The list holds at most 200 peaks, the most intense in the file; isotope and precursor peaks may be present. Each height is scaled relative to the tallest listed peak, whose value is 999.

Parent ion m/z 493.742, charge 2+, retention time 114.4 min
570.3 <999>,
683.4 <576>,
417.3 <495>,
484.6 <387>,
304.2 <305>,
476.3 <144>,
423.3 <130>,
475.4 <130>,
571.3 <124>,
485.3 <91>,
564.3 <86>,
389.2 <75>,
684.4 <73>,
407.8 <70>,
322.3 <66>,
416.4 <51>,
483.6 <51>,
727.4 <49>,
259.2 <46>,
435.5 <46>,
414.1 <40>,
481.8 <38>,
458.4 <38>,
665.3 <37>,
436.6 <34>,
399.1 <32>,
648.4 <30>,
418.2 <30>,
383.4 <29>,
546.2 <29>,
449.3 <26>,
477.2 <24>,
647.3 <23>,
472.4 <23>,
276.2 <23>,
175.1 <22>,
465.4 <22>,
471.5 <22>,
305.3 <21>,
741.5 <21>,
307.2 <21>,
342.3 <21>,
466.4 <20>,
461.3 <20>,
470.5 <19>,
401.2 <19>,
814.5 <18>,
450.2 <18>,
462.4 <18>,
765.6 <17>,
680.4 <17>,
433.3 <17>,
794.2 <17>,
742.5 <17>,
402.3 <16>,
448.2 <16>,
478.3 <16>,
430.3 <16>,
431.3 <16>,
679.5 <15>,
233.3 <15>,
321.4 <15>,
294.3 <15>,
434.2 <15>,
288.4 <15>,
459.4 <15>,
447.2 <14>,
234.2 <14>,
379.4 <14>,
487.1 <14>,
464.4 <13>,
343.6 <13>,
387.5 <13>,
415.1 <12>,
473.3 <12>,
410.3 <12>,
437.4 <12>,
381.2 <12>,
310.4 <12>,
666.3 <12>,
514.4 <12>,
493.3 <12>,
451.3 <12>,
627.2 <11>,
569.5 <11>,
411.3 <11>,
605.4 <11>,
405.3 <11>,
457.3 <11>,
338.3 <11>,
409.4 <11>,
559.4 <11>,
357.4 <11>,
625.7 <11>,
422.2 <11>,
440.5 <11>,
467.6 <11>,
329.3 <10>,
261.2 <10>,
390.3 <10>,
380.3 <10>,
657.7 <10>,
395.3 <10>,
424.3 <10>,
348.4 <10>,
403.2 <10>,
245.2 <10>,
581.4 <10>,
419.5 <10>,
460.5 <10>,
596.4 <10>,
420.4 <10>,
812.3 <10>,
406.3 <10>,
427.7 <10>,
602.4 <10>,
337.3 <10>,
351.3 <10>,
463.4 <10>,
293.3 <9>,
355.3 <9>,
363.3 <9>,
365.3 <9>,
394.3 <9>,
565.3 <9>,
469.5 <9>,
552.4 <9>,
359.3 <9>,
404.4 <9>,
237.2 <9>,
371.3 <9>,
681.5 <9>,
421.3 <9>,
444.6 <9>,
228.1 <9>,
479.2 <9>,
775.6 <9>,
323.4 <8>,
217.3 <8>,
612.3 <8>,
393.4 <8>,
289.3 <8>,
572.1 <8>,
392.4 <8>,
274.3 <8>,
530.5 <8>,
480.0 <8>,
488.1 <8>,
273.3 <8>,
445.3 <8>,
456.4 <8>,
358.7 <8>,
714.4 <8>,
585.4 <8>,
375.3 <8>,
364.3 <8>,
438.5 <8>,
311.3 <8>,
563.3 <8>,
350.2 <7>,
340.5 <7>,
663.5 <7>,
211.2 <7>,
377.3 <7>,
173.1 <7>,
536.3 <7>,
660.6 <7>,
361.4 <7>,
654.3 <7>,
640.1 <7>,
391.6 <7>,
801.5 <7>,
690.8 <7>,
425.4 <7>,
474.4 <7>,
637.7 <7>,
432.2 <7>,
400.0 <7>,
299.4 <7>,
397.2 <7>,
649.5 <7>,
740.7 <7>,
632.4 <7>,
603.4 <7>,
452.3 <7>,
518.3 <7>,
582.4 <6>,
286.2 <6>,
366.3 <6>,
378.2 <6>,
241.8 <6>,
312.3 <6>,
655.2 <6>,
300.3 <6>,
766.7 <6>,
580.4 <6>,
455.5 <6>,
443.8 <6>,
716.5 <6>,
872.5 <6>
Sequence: DGMIFTFR
Match confidence: 0.99
Modified residues: none | Protein's organism: Magallana gigas | Neutral mass: 985.469 Da | Order not shown by the fragments: D1-G2
Peak labels: y1 (175.1); a3 (276.2); b3 (304.2); y2 (322.3); y5^2 (342.3); a4 (389.2); b4-H2O (399.1); b4-H2O iso1 (400.0); y6^2 (407.8); b4 (417.3); b4 iso1 (418.2); y3 (423.3); y3 iso1 (424.3); parent-H2O^2 (484.6); b5-H2O (546.2); b5 (564.3); b5 iso1 (565.3); y4 (570.3); y4 iso1 (571.3); b6-H2O (647.3); b6 (665.3); b6 iso1 (666.3); y5 (683.4); y5 iso1 (684.4)

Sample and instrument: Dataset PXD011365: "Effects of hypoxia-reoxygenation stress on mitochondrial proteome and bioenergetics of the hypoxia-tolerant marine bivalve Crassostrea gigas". Organism: Magallana gigas. Experimental condition: material: gill mitochondria; extract: phosphoprotein-enriched mitochondrial proteins. Digested with trypsin. Ion dissociation was performed by CID. The fragment scans are low resolution (about ±0.5 m/z).